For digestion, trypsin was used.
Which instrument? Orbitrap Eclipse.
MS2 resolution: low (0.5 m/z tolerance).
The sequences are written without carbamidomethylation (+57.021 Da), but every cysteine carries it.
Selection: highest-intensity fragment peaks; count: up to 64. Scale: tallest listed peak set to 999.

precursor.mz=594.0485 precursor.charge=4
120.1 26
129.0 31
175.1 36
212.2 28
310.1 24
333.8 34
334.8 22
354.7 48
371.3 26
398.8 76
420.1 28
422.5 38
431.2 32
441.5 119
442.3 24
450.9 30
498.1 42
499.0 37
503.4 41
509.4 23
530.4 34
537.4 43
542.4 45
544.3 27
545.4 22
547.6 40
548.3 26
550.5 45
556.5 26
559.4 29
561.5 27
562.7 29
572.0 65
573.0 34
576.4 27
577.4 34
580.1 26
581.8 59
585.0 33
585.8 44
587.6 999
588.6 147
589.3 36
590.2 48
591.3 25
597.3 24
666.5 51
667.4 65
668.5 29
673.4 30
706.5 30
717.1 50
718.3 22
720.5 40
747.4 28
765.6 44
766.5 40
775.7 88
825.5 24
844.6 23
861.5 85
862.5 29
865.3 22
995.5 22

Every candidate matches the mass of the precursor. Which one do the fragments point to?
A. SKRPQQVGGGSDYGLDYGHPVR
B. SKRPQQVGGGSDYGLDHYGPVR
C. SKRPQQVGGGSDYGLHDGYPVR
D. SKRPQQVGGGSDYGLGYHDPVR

C, which is SKRPQQVGGGSDYGLHDGYPVR.

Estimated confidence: 99%
Ion assignments: y1 = 175.1; y3 = 371.3; b8(2+) = 441.5; b5 = 597.3; y13(2+) = 718.3; y15(2+) = 775.7